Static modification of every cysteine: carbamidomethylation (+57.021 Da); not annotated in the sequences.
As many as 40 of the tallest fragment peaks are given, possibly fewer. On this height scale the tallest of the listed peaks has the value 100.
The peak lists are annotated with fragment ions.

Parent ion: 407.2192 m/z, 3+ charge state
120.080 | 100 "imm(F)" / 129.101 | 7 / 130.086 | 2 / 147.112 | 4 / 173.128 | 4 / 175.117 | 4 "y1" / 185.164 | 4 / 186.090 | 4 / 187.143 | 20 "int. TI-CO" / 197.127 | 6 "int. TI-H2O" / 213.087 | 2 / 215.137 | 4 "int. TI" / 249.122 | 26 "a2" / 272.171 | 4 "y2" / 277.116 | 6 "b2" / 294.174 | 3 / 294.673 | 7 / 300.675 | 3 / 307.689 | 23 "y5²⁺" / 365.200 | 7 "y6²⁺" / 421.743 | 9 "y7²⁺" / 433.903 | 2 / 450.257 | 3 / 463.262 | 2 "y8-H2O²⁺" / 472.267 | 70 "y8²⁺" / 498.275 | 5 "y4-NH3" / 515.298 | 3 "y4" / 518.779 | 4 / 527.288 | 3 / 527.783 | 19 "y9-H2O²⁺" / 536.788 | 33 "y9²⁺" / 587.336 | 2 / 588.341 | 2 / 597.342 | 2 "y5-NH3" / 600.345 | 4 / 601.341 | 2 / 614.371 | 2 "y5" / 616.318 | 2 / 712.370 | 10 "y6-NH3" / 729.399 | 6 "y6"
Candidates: {"FETIDVSRPR": 0.99}
PTMs: none
Calculated mass: 1218.6357 Da
Intensity explained: 85%
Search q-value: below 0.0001
From protein: WDHD1/CFT4 second beta-propeller domain-containing protein (ctf-4, Q19520)
Location: 195-204
Organism: Caenorhabditis elegans

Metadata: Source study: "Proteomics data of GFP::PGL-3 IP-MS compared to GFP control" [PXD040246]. The sample was prepared from Caenorhabditis elegans. Sample conditions: material: embryos; treatment: heat stress (26 °C); extract: GFP-Trap immunoprecipitation. The proteins were cleaved with trypsin. Spectra were recorded on Orbitrap Exploris 480 using HCD fragmentation.